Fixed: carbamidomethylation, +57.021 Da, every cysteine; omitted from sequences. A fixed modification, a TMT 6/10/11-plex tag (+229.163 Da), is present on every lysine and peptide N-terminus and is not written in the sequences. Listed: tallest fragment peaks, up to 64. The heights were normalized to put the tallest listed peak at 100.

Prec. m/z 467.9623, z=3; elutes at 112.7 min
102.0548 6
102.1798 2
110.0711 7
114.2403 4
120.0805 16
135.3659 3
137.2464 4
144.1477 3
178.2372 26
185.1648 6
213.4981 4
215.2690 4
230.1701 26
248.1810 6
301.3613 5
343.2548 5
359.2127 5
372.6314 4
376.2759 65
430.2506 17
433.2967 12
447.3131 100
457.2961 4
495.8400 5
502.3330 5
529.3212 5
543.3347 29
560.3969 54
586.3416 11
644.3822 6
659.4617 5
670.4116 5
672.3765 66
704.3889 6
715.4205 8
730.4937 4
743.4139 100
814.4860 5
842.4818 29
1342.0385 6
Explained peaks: 376.2759 y_1, 447.3131 y_2, 560.3969 y_3, 659.4617 y_4, 359.2127 b_1, 430.2506 b_2, 543.3347 b_3, 672.3765 b_4, 743.4139 b_5, 842.4818 b_6, 644.3822 a_4, 715.4205 a_5, 814.4860 a_6, 102.0548 imm. E, 230.1701 intact tag
Best match: EALEAVLAK
Confidence: 99%
Elemental formula: C58[13C]8H114N12[15N]2O18 | Calculated mass: 1400.8645 Da | Precursor mass error: +0.4 ppm | Share of listed intensity explained: 76% | Backbone bonds with an ion: 8 of 8 | Protein match: Fucose kinase (FCSK, A0ABI7WAI7) | Location: 1060-1068 | Organism: Felis catus | Measured neutral mass: 1400.865 Da | Residues the ladder does not order: none

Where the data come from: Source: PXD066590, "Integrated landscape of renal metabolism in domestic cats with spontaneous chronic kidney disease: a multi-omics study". The material is from Felis catus. Sample conditions: material: kidney medulla. Protease: trypsin. Acquisition instrument: Orbitrap Fusion Lumos.